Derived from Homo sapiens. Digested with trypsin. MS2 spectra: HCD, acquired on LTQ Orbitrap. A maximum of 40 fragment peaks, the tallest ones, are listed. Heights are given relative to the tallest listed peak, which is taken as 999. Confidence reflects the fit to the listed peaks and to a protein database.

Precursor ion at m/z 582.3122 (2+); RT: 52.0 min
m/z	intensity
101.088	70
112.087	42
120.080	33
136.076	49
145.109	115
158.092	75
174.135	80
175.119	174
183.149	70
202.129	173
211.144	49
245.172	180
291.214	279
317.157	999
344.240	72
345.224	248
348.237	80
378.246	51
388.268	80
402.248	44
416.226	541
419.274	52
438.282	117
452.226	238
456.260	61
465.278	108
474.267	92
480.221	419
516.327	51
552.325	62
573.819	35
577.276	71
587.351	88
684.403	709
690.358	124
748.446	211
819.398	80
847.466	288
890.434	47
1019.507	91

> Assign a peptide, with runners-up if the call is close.
1. (itraq4)-GDYPLEAVR (prob. 0.99)

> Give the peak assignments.
112.087 = immonium R-NH3 | 136.076 = immonium Y | 145.109 = cleaved tag | 158.092 = y1-NH3+ | 174.135 = a1+ | 175.119 = y1+ | 183.149 = internal-PL-CO | 202.129 = b1+ | 211.144 = internal-PL | 317.157 = b2+ | 345.224 = y3+ | 452.226 = a3+ | 456.260 = y4-H2O+ | 474.267 = y4+ | 480.221 = b3+ | 577.276 = b4+ | 587.351 = y5+ | 684.403 = y6+ | 690.358 = b5+ | 819.398 = b6+ | 847.466 = y7+ | 890.434 = b7+

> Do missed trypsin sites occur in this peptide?
No, none.

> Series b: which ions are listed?
b1, b2, b3, b4, b5, b6 and b7.

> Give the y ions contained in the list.
y1, y3, y4, y5, y6 and y7.

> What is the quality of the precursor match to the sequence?
The error is -0.5 ppm, given a calculated m/z of 582.3125.